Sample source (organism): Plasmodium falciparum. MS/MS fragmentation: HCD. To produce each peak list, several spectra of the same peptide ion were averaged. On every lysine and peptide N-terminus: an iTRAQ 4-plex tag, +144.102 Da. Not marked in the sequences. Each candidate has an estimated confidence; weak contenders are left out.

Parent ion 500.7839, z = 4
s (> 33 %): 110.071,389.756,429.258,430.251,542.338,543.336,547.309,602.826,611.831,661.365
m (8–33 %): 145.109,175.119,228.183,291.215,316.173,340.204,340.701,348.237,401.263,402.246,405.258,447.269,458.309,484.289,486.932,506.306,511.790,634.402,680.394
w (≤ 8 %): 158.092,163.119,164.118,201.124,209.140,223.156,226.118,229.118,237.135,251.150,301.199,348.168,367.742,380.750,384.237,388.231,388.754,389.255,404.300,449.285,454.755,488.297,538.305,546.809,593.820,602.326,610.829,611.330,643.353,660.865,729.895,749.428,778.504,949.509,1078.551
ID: NGILHVEAEDKGTGK (confidence 99%)
Calculated monoisotopic mass: 1999.1064 Da | Bond coverage: 12 of 14 | Stretches of unproven order: N1-G2, V6-E7
Ion assignments:
mz,ion
110.071,H immonium
145.109,cleaved tag
201.124,internal VE-CO
209.140,internal HV-CO
223.156,internal LH-CO
229.118,internal VE
237.135,internal HV
251.150,internal LH
291.215,y1+
316.173,b2+
340.204,b5++
348.237,y2+
380.750,y5-H2O++
388.231,internal DK
389.756,y5++
401.263,a3+
429.258,b3+
447.269,y6++
449.285,y3+
486.932,y11+++
488.297,y4-H2O+
506.306,y4+
511.790,y7++
538.305,y8-H2O++
542.338,b4+
547.309,y8++
661.365,y10++
729.895,y11++
778.504,y5+